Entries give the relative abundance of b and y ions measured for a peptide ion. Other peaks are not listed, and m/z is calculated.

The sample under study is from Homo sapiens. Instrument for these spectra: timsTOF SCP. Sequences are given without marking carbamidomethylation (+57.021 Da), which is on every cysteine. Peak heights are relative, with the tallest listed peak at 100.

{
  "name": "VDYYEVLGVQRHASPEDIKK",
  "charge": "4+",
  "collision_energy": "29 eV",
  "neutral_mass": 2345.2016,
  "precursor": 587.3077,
  "mzs": [729.4141, 732.8995, 769.3403, 816.4462, 903.4971, 985.0287],
  "intensities": [85, 65, 48, 47, 60, 100],
  "ion": ["y6", "y13^2", "b6", "y7", "y16^2", "y17^2"]
}

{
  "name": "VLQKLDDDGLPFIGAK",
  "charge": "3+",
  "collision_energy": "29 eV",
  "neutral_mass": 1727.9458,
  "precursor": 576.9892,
  "mzs": [275.1714, 316.6920, 341.2183, 388.2554, 492.7535, 535.3239, 632.3766, 694.8746, 697.4243, 745.4607, 758.9039, 802.4822, 812.4512, 815.4460, 984.4996, 1147.5630, 1260.6471],
  "intensities": [50, 30, 35, 55, 58, 35, 100, 40, 33, 20, 29, 25, 17, 32, 17, 31, 19],
  "ion": ["y3", "y6^2", "b3", "y4", "b9^2", "y5", "y6", "y13^2", "b6", "y7", "y14^2", "y8", "b7", "y15^2", "b9", "y11", "y12"]
}

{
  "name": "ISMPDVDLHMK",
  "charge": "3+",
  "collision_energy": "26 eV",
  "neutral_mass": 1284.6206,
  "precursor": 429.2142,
  "mzs": [322.1653, 415.2122, 477.7393, 528.2963, 643.3120, 643.3232, 742.3916, 857.4186, 954.4713],
  "intensities": [77, 53, 100, 81, 63, 43, 67, 36, 43],
  "ion": ["y5^2", "y3", "y8^2", "y4", "b6", "y5", "y6", "y7", "y8"]
}

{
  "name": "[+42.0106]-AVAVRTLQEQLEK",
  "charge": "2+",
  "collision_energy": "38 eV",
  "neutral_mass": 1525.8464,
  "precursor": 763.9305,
  "mzs": [276.1554, 284.1605, 383.2289, 389.2395, 517.2980, 646.3406, 753.4617, 774.3992, 881.5203, 887.4833, 1010.5629, 1138.6215, 1251.7056],
  "intensities": [78, 67, 65, 100, 55, 53, 45, 39, 42, 85, 90, 17, 16],
  "ion": ["y2", "b3", "b4", "y3", "y4", "y5", "b7", "y6", "b8", "y7", "b9", "b10", "b11"]
}

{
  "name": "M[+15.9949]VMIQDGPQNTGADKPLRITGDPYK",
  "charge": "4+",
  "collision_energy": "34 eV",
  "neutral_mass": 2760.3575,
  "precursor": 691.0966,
  "mzs": [378.1516, 407.2289, 491.2356, 579.2773, 644.3746, 734.3212, 737.4066, 765.9174, 791.3427, 816.4412, 873.4626],
  "intensities": [42, 99, 81, 87, 100, 67, 73, 62, 45, 74, 53],
  "ion": ["b3", "y3", "b4", "y5", "y11^2", "b6", "y13^2", "y14^2", "b7", "y15^2", "y16^2"]
}

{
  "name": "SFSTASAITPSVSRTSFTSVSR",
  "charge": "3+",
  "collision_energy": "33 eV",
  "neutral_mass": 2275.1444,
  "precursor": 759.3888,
  "mzs": [494.2245, 581.2566, 652.2937, 705.8704, 747.3834, 756.3943, 765.3777, 848.4548, 891.9709, 927.4894, 978.0132, 1021.5293],
  "intensities": [53, 8, 87, 65, 100, 90, 36, 64, 93, 77, 48, 80],
  "ion": ["b5", "b6", "b7", "y13^2", "b15^2", "y14^2", "b8", "y16^2", "y17^2", "y18^2", "y19^2", "y20^2"]
}

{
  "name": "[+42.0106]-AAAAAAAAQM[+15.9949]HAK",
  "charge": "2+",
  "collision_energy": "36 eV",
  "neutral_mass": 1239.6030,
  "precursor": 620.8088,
  "mzs": [256.1292, 327.1663, 398.2034, 469.2405, 540.2776, 611.3148, 701.3399, 772.3770, 843.4141, 914.4513, 985.4884],
  "intensities": [85, 96, 100, 87, 64, 25, 39, 38, 24, 62, 42],
  "ion": ["b3", "b4", "b5", "b6", "b7", "b8", "y6", "y7", "y8", "y9", "y10"]
}

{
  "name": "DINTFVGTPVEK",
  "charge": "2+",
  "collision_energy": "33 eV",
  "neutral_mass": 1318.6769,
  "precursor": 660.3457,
  "mzs": [229.1183, 276.1554, 343.1612, 375.2238, 444.2089, 472.2766, 573.3243, 591.2773, 630.3457, 690.3457, 729.4141, 848.4149, 876.4825, 977.5302, 1091.5731],
  "intensities": [27, 22, 51, 35, 46, 85, 17, 25, 100, 5, 68, 13, 18, 34, 5],
  "ion": ["b2", "y2", "b3", "y3", "b4", "y4", "y5", "b5", "y6", "b6", "y7", "b8", "y8", "y9", "y10"]
}

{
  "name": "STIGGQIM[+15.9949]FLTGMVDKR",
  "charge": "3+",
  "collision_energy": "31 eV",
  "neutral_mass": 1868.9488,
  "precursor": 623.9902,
  "mzs": [303.2139, 418.2408, 517.3093, 607.3070, 657.3566, 663.8491, 705.3712, 756.3891, 784.8998, 806.4189, 841.4418, 848.4258, 891.9657, 919.5030, 1213.6068],
  "intensities": [62, 61, 56, 100, 46, 67, 17, 44, 40, 35, 69, 43, 54, 38, 22],
  "ion": ["y2", "y3", "y4", "y10^2", "b7", "y11^2", "y6", "y13^2", "y14^2", "y7", "y15^2", "b16^2", "y16^2", "y8", "y10"]
}

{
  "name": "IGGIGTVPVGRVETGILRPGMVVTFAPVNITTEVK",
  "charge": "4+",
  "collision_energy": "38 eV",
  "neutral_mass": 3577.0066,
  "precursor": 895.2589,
  "mzs": [228.1343, 246.1812, 341.2183, 476.2715, 499.2875, 500.7873, 536.3058, 577.3192, 598.3559, 609.8401, 618.3589, 690.4033, 804.4462, 1000.5673, 1071.6045, 1080.6198, 1180.6777],
  "intensities": [36, 13, 27, 41, 33, 83, 51, 28, 53, 100, 55, 45, 41, 17, 13, 30, 38],
  "ion": ["b3", "y2", "b4", "y4", "b6", "y9^2", "y10^2", "y5", "b7", "y11^2", "b13^2", "y6", "y7", "y9", "y10", "b22^2", "b24^2"]
}